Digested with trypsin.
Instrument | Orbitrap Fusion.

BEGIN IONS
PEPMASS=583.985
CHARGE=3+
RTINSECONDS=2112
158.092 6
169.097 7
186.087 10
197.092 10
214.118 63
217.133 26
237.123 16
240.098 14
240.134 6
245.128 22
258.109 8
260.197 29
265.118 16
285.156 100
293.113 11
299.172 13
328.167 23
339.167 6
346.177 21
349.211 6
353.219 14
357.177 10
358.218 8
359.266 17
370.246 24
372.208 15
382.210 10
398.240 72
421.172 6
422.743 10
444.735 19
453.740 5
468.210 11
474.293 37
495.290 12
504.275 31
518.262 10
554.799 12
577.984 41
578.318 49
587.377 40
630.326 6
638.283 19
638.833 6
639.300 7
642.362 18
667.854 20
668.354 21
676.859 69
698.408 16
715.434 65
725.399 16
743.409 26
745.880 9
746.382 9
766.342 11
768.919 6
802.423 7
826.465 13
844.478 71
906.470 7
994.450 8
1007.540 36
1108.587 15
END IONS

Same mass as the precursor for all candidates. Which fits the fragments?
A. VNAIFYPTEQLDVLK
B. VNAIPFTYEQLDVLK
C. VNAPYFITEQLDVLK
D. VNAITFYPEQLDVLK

Option B.

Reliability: very strong, 99%
Interpreted peaks: 285.156: b3+, 398.240: b4+, 844.478: y7+, 676.859: y11++, 715.434: y6+, 214.118: b2+, 578.318: p-H2O+++ M+1, 577.984: p-H2O+++, 587.377: y5+, 474.293: y4+, 1007.540: y8+, 504.275: y8++, 260.197: y2+, 743.409: b7+, 217.133: internal-PF-CO, 370.246: a4+, 328.167: internal-PFT-H2O, 245.128: internal-PF, 668.354: y11-H2O++ M+1, 346.177: internal-PFT, 667.854: y11-H2O++, 638.283: internal-PFTYE, 642.362: b6+, 359.266: y3+, 237.123: internal-TY-CO, 698.408: y6-NH3+, 725.399: b7-H2O+, 265.118: internal-TY, 1108.587: y9+, 240.098: internal-EQ-H2O, 299.172: internal-NAI, 826.465: y7-H2O+, 554.799: y9++, 495.290: b5+, 293.113: internal-YE, 766.342: internal-PFTYEQ, 422.743: y7++, 197.092: b2-NH3+, 186.087: internal-NA, 357.177: internal-QLD, 258.109: internal-EQ, 358.218: y6++, 906.470: b8+, 158.092: internal-NA-CO, 421.172: internal-YEQ, 768.919: y13++